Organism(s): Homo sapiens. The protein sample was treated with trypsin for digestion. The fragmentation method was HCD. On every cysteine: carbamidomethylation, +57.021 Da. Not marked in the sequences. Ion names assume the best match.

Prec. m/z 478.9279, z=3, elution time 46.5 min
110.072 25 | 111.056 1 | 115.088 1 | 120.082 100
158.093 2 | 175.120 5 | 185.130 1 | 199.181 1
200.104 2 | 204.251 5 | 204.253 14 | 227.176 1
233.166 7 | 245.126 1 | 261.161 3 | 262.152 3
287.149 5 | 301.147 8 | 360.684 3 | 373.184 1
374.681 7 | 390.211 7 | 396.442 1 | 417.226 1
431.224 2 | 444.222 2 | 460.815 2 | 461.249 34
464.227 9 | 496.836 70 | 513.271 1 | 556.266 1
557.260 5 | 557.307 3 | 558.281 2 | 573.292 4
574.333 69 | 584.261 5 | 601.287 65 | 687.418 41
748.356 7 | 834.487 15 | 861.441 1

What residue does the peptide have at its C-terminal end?
Arginine, written R.

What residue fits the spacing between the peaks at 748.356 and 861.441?
Gap 113.085: leucine or isoleucine (L/I), residue mass 113.084.

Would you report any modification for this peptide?
Yes, carbamylation on the N-terminus.

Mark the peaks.
y1 +R 175.120, y2 +S 262.152, y3 +Q 390.211, y4 +A 461.249, y5 +L 574.333, y6 +L 687.418, y7 +F 834.487, b3 +[+43.0058]-RYT 464.227, b4 +H 601.287, b4^2 301.147, b5 +F 748.356, b5^2 374.681, b6 +L 861.441, b6^2 431.224, y1-17 158.093, y2-17 245.126, y3-17 373.184, y4-17 444.222, y5-17 557.307, b4-17 584.261, a4 573.292, LA internal 185.130, LL-28 internal 199.181, AQ internal 200.104, LL internal 227.176, FL-28 internal 233.166, FL internal 261.161, immonium H 110.072, immonium F 120.082

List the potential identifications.
[+43.0058]-RYTHFLLAQSR
Chance of being right: 99%